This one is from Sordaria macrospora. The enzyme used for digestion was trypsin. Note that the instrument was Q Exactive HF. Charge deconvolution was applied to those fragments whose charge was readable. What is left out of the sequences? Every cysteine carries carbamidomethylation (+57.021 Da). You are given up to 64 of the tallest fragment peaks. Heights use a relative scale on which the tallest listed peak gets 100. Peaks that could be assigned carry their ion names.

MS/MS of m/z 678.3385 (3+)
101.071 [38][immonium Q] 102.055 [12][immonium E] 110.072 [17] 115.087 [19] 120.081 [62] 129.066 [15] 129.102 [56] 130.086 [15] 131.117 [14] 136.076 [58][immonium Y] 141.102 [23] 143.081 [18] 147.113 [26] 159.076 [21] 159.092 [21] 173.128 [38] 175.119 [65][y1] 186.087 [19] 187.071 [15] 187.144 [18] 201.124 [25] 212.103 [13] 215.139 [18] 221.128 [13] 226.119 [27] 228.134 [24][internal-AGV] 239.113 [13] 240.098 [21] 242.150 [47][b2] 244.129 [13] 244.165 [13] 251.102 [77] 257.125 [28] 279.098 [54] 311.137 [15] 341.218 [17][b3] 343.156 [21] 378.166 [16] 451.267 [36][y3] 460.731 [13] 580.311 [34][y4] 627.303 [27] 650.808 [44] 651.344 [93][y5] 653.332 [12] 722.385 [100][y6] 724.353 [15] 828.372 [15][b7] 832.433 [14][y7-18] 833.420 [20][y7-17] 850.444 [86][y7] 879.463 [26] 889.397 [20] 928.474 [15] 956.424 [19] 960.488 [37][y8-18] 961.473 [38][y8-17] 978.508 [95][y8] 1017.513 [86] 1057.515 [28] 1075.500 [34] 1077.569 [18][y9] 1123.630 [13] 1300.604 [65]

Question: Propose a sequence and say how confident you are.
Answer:
#1 LQVNEDEAGVQQAAEYLR: near certain

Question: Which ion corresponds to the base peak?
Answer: The ion observed at m/z 722.385 is y6. It represents the last 6 residues (AAEYLR), charge 1+.

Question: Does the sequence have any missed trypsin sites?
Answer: No, none.

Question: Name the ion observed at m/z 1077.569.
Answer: m/z 1077.569 is identified as y9, representing the last 9 residues (VQQAAEYLR), charge 1+.